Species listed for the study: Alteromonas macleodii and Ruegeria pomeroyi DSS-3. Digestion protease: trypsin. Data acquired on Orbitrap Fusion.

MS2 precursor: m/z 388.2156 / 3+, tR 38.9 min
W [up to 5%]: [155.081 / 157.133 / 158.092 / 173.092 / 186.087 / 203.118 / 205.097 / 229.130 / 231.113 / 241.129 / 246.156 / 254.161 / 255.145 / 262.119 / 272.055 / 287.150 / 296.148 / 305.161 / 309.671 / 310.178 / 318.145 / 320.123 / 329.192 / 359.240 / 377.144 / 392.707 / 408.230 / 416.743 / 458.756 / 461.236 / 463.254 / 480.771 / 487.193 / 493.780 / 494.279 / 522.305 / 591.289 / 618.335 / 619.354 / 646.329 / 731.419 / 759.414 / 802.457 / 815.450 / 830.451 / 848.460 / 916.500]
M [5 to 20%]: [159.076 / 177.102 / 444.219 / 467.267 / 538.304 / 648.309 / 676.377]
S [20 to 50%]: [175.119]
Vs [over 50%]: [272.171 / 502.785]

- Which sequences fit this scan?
  SAATRGPYLAR 99%

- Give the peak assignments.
  y1 (175.12) | y2 (246.16) | y3 (359.24) | y4 (522.31) | y5 (619.35) | y5++ (310.18) | y6 (676.38) | y7++ (416.74) | y8++ (467.27) | y9++ (502.79) | y10++ (538.30) | b2 (159.08) | y1-NH3 (158.09) | y2-NH3 (229.13) | y7-NH3 (815.45) | y7-NH3++ (408.23) | y8-NH3 (916.50) | y8-NH3++ (458.76) | y9-H2O++ (493.78) | GP internal (155.08) | AT internal (173.09) | GPY internal (318.15) | ATR internal (329.19) | y9-H2O++ iso1 (494.28)
Apparently also in the isolation window: GAGFGDPR/2 at m/z 388.69, with b3 (186.09) | y2 (272.17) | y4 (444.22) | y5 (591.29) | y6 (648.31)